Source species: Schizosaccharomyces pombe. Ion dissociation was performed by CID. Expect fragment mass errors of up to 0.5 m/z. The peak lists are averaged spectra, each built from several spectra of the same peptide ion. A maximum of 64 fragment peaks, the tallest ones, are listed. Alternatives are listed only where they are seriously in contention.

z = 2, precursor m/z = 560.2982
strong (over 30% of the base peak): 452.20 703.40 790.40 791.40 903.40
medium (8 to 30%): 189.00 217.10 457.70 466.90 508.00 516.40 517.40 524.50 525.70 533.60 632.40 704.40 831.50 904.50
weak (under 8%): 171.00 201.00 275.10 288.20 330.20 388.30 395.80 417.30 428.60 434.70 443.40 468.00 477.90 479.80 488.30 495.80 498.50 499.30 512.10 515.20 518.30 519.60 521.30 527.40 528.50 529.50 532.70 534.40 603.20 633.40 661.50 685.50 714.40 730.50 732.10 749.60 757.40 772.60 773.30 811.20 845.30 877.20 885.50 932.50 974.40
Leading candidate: SEISADELKK (0.99)
Elemental formula: C47H82N12O19
Theoretical neutral mass: 1118.5819 Da
Intensity explained: 65%
Protein match: Threonine synthase (thrc, Q42598)
Location: 70-79
Ions assigned: 189.00 a2, 217.10 b2, 330.20 b3, 388.30 y3, 417.30 b4, 452.20 y8++, 488.30 b5, 499.30 y4-H2O, 508.00 y9-H2O++, 517.40 y4, 518.30 y4 isotope, 603.20 b6, 632.40 y5, 633.40 y5 isotope, 703.40 y6, 704.40 y6 isotope, 714.40 b7-H2O, 790.40 y7, 791.40 y7 isotope, 845.30 b8, 885.50 y8-H2O, 903.40 y8, 904.50 y8 isotope